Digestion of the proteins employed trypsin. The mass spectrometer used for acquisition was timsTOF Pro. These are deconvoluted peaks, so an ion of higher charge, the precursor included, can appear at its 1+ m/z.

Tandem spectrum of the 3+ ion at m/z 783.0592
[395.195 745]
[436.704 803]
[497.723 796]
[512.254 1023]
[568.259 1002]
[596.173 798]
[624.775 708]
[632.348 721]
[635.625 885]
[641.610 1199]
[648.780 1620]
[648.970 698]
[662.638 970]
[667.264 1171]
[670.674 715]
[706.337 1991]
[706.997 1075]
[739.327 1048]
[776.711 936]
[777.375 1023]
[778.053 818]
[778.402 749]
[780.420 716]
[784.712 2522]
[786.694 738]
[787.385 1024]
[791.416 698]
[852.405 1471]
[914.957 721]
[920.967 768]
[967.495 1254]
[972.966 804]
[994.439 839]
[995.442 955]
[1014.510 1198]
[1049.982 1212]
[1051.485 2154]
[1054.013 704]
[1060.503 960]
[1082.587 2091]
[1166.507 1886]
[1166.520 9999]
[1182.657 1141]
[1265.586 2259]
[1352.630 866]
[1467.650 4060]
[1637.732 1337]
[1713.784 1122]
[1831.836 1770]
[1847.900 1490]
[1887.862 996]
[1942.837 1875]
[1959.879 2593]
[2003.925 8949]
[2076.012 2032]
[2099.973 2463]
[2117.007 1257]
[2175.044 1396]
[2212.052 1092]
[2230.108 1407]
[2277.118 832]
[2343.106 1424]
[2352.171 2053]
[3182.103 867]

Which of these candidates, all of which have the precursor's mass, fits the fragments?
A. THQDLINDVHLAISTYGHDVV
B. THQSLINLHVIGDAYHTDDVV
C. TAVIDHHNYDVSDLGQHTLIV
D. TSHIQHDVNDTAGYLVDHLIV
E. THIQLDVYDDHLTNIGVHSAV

The answer is C. Per candidate, the matched b and y ions number 1 for A, 2 for B, 14 for C, 4 for D and 1 for E.

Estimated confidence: almost certain, 99%
Marked peaks: 1082.587 y10+; 787.385 y14++; 1847.900 y16+; 2076.012 y18+; 2175.044 y19+; 1051.485 b9+; 1166.520 b10+; 1265.586 b11+; 1352.630 b12+; 1467.650 b13+; 1637.732 b15+; 2003.925 b18+; 2117.007 b19+; 2230.108 b20+; 778.402 y14-H2O++; 972.966 y17-H2O++; 624.775 b11-NH3++; 2099.973 b19-NH3+; 1049.982 b19-H2O++; 2212.052 b20-H2O+; 777.375 parent-NH3+++